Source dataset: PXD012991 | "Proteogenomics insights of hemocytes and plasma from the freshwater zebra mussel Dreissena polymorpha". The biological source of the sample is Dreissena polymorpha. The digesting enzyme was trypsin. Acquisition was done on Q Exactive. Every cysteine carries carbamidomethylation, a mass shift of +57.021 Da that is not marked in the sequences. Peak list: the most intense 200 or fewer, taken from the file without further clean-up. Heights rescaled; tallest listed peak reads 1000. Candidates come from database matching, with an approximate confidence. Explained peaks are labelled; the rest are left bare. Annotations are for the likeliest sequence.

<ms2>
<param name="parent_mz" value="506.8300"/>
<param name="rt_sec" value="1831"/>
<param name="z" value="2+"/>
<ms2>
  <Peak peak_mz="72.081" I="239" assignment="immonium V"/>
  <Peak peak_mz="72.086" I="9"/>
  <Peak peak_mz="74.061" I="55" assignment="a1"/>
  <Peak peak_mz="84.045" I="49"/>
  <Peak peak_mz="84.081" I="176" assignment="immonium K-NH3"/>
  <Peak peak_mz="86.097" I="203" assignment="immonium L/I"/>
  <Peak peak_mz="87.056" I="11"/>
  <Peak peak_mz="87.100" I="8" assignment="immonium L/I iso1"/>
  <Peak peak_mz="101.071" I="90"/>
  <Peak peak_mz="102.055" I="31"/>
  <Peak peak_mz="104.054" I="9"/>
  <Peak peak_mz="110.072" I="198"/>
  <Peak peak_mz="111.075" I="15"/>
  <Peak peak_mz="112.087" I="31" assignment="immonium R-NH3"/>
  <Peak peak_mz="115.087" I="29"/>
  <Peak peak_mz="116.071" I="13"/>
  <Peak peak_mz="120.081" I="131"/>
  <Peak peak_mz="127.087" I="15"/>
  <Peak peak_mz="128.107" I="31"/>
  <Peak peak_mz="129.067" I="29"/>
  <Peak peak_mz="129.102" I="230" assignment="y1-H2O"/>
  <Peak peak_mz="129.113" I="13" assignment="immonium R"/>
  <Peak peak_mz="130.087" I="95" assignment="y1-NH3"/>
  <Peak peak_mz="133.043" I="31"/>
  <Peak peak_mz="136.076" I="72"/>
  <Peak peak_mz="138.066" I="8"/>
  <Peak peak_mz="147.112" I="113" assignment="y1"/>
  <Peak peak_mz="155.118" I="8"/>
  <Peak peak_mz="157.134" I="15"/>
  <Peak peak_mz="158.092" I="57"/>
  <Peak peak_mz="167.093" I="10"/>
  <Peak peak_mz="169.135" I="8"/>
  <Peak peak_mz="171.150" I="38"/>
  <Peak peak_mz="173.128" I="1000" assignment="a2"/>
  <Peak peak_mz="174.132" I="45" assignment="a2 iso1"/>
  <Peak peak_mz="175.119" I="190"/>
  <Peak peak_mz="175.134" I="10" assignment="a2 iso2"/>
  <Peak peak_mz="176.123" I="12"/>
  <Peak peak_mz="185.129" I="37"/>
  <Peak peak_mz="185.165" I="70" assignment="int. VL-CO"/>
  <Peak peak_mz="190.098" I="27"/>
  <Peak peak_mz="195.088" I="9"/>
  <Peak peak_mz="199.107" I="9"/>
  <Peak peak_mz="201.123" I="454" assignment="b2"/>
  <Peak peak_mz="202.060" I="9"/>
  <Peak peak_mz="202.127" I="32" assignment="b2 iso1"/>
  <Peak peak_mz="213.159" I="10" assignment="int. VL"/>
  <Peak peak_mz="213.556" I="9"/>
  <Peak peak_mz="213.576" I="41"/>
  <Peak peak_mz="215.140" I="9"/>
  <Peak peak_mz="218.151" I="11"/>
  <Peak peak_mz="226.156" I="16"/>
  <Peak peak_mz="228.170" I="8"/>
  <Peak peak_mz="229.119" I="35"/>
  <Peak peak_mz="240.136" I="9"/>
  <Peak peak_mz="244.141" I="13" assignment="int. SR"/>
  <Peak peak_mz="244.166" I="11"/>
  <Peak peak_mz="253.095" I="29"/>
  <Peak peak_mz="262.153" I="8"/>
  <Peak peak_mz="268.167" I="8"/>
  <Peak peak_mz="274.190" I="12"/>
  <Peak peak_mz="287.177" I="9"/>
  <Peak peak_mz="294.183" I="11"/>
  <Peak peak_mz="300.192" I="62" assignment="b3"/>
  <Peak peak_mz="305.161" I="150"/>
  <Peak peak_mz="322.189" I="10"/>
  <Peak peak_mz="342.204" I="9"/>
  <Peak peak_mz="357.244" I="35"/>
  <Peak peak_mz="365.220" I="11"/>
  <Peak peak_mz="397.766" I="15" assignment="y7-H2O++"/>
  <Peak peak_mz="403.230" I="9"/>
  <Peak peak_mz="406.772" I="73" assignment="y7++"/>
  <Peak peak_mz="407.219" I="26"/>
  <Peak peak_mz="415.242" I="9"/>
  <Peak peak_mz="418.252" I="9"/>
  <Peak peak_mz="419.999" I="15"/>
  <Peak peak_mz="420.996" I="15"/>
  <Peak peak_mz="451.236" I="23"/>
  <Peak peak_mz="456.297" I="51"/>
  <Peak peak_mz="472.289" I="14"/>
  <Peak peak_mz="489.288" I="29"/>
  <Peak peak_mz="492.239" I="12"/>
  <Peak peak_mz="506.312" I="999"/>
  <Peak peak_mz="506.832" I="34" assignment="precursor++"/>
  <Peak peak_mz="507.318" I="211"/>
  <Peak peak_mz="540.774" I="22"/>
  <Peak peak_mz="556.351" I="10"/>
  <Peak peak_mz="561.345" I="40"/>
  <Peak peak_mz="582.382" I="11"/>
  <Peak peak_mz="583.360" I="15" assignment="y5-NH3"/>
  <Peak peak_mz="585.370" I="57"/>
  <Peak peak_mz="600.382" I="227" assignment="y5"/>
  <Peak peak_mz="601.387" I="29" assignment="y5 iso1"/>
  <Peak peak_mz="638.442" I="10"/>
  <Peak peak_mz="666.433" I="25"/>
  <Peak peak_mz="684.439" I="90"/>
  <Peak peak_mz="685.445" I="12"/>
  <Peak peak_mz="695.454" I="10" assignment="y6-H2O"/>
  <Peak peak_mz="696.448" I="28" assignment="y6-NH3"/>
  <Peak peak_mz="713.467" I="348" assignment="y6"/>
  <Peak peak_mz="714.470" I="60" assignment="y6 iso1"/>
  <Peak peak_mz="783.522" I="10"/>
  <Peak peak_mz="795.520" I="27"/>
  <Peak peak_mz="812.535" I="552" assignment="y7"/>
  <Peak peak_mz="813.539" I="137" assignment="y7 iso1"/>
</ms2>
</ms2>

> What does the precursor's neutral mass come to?
The value is 1011.645 Da, the product of (m/z − 1.00728) and 2.

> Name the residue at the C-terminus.
Lysine, i.e. K.

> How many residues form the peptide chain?
Residues: 9.

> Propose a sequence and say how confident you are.
1) TVVLSRPLK: 99%